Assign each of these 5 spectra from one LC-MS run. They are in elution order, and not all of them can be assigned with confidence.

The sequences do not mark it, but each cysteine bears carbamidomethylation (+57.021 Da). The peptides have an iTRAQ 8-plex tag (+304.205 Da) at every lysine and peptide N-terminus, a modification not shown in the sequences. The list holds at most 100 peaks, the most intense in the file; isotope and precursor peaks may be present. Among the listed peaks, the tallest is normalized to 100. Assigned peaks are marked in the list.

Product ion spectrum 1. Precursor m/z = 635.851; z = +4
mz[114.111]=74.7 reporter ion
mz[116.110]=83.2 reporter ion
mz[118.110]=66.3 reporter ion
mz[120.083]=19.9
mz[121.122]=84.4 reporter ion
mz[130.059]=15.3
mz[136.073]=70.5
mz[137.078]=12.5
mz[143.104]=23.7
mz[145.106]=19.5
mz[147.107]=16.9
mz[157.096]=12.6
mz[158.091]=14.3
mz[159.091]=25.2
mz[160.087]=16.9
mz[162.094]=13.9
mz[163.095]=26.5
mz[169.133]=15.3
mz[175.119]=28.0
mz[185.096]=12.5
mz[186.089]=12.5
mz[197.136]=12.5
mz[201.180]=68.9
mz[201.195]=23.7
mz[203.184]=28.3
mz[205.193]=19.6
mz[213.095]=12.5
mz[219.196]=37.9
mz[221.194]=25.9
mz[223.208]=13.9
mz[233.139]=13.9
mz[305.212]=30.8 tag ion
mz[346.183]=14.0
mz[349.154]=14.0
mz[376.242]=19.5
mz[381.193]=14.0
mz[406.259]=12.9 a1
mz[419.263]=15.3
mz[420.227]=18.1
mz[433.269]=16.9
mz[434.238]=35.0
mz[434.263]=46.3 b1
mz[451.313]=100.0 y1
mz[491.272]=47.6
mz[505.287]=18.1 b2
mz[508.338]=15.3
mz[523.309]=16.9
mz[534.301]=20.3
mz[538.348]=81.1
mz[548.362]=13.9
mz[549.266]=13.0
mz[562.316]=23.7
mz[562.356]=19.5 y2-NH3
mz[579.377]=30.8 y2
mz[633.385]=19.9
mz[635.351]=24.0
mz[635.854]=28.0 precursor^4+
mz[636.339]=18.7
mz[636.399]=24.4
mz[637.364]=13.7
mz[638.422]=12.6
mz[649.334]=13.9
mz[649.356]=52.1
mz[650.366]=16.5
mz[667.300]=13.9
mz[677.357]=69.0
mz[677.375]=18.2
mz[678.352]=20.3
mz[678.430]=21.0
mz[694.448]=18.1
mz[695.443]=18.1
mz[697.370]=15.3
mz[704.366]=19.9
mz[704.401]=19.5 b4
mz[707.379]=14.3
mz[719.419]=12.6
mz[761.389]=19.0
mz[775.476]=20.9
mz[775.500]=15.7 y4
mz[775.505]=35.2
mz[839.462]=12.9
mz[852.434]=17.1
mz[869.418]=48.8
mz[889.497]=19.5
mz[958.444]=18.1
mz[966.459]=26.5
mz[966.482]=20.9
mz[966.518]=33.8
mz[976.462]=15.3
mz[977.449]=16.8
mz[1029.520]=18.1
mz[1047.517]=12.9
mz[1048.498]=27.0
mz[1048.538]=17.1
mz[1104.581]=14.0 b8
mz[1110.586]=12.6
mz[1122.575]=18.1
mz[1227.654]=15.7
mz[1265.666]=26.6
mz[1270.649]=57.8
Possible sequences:
1. EAQAGQSQISYQGLPVQK (more likely than not)

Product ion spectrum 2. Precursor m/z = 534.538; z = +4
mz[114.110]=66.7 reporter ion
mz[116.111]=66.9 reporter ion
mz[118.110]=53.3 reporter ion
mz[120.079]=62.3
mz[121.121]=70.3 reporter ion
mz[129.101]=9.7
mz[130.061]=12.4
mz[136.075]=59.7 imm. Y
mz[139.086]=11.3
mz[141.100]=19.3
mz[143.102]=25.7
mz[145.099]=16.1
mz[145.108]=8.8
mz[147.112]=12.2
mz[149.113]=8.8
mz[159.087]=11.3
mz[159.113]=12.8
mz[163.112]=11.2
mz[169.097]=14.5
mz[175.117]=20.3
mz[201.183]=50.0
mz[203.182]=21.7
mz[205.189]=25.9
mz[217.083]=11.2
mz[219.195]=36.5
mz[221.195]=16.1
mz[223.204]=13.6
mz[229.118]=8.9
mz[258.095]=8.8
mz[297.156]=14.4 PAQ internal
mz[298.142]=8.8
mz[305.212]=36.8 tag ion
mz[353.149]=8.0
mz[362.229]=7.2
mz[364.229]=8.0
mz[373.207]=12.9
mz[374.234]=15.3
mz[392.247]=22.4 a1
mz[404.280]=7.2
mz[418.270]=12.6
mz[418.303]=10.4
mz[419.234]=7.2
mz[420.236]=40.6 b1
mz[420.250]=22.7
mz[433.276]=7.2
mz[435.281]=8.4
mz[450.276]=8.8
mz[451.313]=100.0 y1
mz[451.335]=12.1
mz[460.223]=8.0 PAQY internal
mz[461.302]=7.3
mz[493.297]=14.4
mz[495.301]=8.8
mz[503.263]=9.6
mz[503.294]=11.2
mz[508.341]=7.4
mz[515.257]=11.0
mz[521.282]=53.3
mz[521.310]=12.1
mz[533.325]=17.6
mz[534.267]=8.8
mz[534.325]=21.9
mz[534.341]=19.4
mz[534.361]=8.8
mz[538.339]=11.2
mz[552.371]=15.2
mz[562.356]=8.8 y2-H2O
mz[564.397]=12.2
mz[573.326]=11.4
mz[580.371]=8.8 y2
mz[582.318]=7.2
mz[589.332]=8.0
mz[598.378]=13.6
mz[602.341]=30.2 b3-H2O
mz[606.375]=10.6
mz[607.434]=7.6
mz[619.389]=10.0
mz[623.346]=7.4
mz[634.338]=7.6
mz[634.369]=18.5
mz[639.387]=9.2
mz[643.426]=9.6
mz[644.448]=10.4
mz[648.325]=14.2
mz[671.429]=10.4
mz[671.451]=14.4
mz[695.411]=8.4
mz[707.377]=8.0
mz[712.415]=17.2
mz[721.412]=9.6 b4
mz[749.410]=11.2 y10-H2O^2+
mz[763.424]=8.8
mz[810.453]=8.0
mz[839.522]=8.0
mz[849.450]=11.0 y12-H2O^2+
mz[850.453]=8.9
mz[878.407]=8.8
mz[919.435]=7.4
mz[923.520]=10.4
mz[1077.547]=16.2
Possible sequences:
1. DLSTPAQYMLMEK (about even)

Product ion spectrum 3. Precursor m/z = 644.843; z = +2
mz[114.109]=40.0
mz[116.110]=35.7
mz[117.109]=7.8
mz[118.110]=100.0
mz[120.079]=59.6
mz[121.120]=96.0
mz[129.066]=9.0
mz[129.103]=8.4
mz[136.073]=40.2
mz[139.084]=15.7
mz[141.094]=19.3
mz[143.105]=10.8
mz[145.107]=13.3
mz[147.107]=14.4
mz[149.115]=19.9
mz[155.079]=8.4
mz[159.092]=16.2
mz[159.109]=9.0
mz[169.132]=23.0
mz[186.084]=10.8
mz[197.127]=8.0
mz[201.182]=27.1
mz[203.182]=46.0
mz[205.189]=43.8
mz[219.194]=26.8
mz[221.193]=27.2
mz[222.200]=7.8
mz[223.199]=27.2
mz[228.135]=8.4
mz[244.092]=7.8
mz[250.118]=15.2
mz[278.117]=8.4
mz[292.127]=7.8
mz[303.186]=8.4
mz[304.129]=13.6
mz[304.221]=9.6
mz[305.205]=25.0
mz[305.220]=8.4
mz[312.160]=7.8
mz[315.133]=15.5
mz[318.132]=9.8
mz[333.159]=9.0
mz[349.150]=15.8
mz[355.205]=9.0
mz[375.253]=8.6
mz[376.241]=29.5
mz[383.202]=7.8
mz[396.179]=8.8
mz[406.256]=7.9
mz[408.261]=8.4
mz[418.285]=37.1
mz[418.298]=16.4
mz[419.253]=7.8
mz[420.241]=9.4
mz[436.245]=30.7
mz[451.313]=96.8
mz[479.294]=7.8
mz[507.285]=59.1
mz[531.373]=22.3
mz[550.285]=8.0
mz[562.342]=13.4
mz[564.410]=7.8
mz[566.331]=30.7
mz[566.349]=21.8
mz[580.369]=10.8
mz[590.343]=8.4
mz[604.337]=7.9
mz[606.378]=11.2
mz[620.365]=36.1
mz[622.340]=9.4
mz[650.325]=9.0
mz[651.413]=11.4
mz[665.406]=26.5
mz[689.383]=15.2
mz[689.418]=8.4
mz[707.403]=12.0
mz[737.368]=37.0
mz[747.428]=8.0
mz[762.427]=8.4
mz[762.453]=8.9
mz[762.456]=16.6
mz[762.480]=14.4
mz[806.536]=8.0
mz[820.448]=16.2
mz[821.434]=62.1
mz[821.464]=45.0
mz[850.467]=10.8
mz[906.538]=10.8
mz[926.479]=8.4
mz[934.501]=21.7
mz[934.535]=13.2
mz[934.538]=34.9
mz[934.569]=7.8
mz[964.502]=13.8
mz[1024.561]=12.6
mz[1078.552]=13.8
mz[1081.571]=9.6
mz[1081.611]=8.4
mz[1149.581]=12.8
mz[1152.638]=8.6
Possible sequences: no reliable match

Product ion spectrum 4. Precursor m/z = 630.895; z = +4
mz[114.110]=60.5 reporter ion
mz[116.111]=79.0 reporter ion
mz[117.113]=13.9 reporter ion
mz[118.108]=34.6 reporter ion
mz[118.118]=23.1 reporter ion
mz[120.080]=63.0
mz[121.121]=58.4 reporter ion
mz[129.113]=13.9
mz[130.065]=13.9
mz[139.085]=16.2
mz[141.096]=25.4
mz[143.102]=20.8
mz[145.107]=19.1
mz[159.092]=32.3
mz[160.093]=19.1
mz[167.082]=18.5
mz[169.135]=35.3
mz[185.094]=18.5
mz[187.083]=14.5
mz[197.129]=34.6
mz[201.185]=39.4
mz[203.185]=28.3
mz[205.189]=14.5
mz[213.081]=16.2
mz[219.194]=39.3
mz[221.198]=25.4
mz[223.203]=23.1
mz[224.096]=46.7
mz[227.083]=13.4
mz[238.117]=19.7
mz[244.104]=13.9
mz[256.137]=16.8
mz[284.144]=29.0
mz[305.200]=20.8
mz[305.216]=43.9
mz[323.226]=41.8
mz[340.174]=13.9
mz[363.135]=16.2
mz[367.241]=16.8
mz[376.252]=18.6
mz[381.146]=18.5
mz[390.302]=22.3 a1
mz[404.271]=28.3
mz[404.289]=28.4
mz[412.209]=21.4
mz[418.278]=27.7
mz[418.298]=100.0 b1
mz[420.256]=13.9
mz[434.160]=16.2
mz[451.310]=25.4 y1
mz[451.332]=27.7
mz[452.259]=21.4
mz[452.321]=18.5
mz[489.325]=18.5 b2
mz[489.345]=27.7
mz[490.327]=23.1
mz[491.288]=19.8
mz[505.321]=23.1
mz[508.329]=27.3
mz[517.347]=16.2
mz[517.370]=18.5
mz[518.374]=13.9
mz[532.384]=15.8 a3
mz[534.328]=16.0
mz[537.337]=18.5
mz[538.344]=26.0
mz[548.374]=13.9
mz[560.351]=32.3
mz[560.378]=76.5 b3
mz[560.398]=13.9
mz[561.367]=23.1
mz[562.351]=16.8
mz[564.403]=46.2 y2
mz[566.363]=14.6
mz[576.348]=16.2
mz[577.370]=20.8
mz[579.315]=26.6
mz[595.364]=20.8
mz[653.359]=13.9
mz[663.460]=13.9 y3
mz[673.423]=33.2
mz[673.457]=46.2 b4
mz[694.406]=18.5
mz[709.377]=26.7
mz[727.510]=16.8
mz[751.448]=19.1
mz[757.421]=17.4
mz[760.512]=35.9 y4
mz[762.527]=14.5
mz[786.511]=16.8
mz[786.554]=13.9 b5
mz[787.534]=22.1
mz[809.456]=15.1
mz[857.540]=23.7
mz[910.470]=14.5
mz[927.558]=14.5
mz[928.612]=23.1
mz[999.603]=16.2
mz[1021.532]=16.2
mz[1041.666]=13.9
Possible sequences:
1. LAAIIPDPVVAPSIVPVLK (more likely than not)

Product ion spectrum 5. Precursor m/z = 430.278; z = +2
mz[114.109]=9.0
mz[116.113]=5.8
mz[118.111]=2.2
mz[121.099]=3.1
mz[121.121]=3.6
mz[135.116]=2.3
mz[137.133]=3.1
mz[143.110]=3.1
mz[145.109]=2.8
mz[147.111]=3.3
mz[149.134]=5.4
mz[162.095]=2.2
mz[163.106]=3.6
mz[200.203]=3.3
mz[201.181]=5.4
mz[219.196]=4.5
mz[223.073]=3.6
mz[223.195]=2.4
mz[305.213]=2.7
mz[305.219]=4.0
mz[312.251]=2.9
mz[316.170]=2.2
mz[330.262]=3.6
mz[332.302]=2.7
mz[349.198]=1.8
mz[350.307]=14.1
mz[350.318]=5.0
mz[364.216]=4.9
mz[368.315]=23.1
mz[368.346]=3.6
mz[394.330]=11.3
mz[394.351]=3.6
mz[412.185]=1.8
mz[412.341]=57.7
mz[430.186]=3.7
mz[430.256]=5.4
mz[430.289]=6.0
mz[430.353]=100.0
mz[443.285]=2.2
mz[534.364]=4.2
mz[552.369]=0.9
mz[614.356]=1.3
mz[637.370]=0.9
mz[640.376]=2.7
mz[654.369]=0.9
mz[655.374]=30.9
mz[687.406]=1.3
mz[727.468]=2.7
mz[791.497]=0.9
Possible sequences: not identified

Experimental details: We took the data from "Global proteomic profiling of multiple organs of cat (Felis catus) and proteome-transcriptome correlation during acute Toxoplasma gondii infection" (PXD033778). The material is from Felis catus. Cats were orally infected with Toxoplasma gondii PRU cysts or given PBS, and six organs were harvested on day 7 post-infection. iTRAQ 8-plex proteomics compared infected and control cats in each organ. The sample: time: 7 days post-infection. The sample was digested using trypsin. Recorded on TripleTOF 5600.